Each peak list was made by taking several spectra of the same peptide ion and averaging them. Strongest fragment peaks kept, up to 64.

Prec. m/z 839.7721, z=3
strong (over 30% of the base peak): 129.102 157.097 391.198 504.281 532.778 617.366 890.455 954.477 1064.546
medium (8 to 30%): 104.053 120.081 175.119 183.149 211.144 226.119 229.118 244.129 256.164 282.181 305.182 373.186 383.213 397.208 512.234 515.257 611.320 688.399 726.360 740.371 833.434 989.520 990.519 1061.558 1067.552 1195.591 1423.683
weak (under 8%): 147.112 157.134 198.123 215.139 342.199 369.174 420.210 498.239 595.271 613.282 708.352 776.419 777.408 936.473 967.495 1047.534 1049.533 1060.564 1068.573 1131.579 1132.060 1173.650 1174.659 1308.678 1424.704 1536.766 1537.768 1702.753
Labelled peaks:
175.119,y1
383.213,y3
498.239,y4
611.320,y5
740.371,y6
967.495,y8
1064.546,y9
532.778,y9++
1195.591,y10
1308.678,y11
1423.683,y12
1536.766,y13
1131.579,y20++
157.097,b1
256.164,b2
1047.534,y9-NH3
129.102,a1
183.149,internal PL-CO
198.123,internal PQ-CO
211.144,internal PL
215.139,internal TI
226.119,internal PQ
229.118,internal LD
282.181,internal PLA
342.199,internal ILD
397.208,internal PLAD
512.234,internal PLADD
613.282,internal PLADDT
104.053,Imm-M
1424.704,y12 M+1
1537.768,y13 M+1
Peptide: (carb)-IVPLADDTILDLMPQVEIDAHR (prob. 0.99)
Modified residues: carbamylation on the N-terminus; Molecular formula: C110H181N29O36S; Share of listed intensity explained: 54%; Protein match: Probable pyruvate-flavodoxin oxidoreductase (ydbK, P52647); Order not fixed by the main ion series: P3-I9, Q15-V16, A20-H21

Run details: Biological source: Escherichia coli. Peptide fragmentation: HCD.